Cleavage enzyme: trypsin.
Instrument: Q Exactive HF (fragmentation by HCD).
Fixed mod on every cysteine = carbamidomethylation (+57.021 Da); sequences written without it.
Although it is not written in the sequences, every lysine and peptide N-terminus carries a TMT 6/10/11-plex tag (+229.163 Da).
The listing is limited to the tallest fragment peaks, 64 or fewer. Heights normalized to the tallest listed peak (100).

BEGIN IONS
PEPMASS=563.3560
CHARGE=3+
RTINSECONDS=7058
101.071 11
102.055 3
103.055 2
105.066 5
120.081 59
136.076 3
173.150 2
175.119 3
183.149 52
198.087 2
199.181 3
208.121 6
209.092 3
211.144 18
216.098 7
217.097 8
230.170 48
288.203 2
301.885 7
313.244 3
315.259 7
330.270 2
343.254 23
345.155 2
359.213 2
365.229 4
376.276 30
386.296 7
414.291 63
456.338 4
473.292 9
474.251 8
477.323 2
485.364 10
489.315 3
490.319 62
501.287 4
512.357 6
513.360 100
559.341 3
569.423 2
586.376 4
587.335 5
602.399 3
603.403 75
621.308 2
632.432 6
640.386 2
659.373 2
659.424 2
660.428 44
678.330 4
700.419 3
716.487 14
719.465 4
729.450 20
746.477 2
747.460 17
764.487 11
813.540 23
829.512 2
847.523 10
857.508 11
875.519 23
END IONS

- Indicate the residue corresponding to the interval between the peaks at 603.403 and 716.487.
  gap=113.084; residue=leucine or isoleucine (L/I); residue mass=113.084

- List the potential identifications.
  LAVFSQPIINK
Conf.: 99%

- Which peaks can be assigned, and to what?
  - 101.071: imm Q
- 120.081: imm F
- 183.149: PI-CO internal
- 198.087: SQ-H2O internal
- 211.144: PI internal
- 216.098: SQ internal
- 230.170: whole tag
- 315.259: a1
- 343.254: b1
- 376.276: y1
- 386.296: a2
- 414.291: b2
- 473.292: y2-NH3
- 485.364: a3
- 490.319: y2
- 513.360: b3
- 586.376: y3-NH3
- 603.403: y3
- 632.432: a4
- 660.428: b4
- 716.487: y4
- 719.465: a5
- 729.450: b5-H2O
- 747.460: b5
- 813.540: y5
- 847.523: a6
- 857.508: b6-H2O
- 875.519: b6

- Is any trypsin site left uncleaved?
  It has none.

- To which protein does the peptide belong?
  Ryanodine receptor 2 (Ryr2, E9Q401), residues 3298 to 3308.

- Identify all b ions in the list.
  b1, b2, b3, b4, b5 and b6.

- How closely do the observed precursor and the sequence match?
  The calculated m/z equals 563.3552; accordingly, the error equals +1.4 ppm.